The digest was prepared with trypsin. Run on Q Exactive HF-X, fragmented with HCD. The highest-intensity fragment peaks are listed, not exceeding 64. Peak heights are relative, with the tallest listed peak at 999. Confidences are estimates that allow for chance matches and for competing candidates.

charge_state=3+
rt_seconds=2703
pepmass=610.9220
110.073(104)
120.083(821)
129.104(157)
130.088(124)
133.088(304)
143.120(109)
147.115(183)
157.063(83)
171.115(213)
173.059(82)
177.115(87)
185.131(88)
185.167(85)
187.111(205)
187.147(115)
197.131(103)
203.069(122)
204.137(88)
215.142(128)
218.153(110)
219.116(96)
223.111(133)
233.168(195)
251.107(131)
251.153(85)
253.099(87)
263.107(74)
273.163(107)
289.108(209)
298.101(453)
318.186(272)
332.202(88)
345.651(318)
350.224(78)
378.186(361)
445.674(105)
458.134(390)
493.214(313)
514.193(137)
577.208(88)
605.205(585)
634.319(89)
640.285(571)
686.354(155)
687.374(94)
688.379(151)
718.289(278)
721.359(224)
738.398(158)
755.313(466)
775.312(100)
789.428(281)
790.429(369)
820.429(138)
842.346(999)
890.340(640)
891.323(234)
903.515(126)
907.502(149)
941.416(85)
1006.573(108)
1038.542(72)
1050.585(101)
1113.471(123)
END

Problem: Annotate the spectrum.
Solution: [(147.115, "y1 +K"), (218.153, "y2 +A"), (378.186, "y3 +C[+57.0215]"), (493.214, "y4 +D"), (640.285, "y5 +F"), (755.313, "y6 +D"), (842.346, "y7 +S"), (941.416, "y8 +V"), (1113.471, "y10 +GD"), (298.101, "b2 +C[+57.0215]H"), (458.134, "b3 +C[+57.0215]"), (605.205, "b4 +F"), (718.289, "b5 +I"), (775.312, "b6 +G"), (890.340, "b7 +D"), (445.674, "b7++"), (129.104, "y1-H2O"), (130.088, "y1-NH3"), (577.208, "a4"), (143.120, "IG-CO internal"), (171.115, "IG internal"), (173.059, "GD internal"), (187.111, "VS internal"), (203.069, "SD internal"), (263.107, "DF internal"), (318.186, "FIG internal"), (110.073, "imm(H)"), (120.083, "imm(F)")]

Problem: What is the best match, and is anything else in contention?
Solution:
1) C[+57.0215]HC[+57.0215]FIGDVSDFDC[+57.0215]AK	0.99
Probably mixed in: IAFAVSSGIDSR (2+, m/z 611.83): b2 185.131, b3 332.202, y7 721.359, y8 820.429, y10 1038.542